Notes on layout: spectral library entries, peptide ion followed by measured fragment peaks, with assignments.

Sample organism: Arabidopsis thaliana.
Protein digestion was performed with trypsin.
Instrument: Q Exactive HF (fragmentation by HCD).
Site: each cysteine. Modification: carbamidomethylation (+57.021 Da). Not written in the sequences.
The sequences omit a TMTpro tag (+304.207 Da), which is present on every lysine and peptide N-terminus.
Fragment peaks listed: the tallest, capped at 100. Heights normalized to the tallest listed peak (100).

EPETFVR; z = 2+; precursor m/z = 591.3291
102.055   18.23 (E immonium)
110.072   8.49
112.087   11.64 (R-NH3 immonium)
115.087   6.13
116.071   8.85
120.081   21.58 (F immonium)
158.092   16.72 (y1-NH3)
159.077   5.55
175.119   98.60 (y1)
219.149   4.92
227.103   8.59
230.171   14.90
245.126   5.19
257.161   9.11 (y2-NH3)
258.156   6.71
269.124   4.14
274.186   5.00 (y2)
276.216   4.99
284.123   3.95
287.134   4.89
301.784   5.70
304.161   3.69
305.214   11.35 (tag ion)
310.139   5.75 (internal PET-H2O)
314.170   3.61
328.151   10.91 (internal PET)
376.250   5.52
404.228   4.17 (y3-NH3)
406.261   6.59 (a1)
420.219   4.83
421.255   4.86 (y3)
434.257   47.34 (b1)
447.323   5.13
451.320   14.53
452.248   4.17
470.236   5.19
475.218   7.34 (internal PETF)
488.282   31.87
489.333   4.33
491.258   5.58
516.311   6.50
517.787   4.75
522.304   23.06 (y4)
524.292   21.04
542.293   4.39
546.292   4.80
547.342   10.63
548.342   14.05
558.827   6.94
559.331   100.00
564.403   4.02
574.287   5.05 (internal PETFV)
578.292   8.18
583.817   7.30
617.323   3.82
618.376   8.64
630.379   9.19
648.394   4.50
660.350   11.33 (b3)
676.384   22.06
677.387   26.48
680.342   4.06
694.380   4.09
701.415   14.04
730.410   9.32
731.366   8.84 (y6-NH3)
743.390   6.10 (b4-H2O)
747.424   12.60
748.399   56.72 (y6)
749.414   20.10
750.430   8.45
761.401   12.04 (b4)
765.417   5.53
852.414   4.35
880.484   3.42
888.500   4.78
890.464   6.08 (b5-H2O)
908.452   7.21 (b5)
909.426   11.24
910.441   6.30
943.525   4.78
945.523   6.72
952.498   6.54
957.523   13.37
958.518   21.63
960.526   50.03
982.522   4.82
988.535   4.42
1004.503   5.41
1006.516   4.87
1007.524   6.83 (b6)
1008.505   10.51
1009.506   11.31
1010.521   5.90
1021.519   13.56
1022.514   24.00
1024.521   32.33
1025.525   41.32
1026.529   65.56
1053.548   4.56
Conf.: fairly confident, 90%

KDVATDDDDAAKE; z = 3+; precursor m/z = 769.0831
100.901   24.42
102.151   19.76
113.908   25.90
139.899   21.51
140.619   17.37
158.638   24.13
230.171   100.00
230.480   23.34
232.177   20.47
265.229   20.88
301.777   71.53
305.214   53.79 (tag ion)
321.789   19.26
350.834   22.83
369.263   20.16 (b1 2+)
388.285   39.96
426.774   87.21 (b2 2+)
445.562   21.84
476.309   29.46 (b3 2+)
492.021   23.72
519.277   20.48
562.356   24.53 (b5 2+)
580.008   23.18
580.360   57.95 (y2)
596.567   23.52
620.369   28.88
651.399   40.21 (y3)
677.884   21.48
687.471   27.89
722.440   49.28 (y4)
736.878   21.98
737.518   26.63 (b1)
792.409   84.32 (b9 2+)
827.928   31.47 (b10 2+)
837.470   32.39 (y5)
852.545   33.40 (b2)
863.449   29.01 (b11 2+)
952.501   33.67 (y6)
1001.032   29.41
1066.070   25.11
1073.565   40.86
1074.577   61.42
1569.785   22.15
1991.011   26.73
1993.064   25.00
1995.050   43.39
Conf.: confident, 99%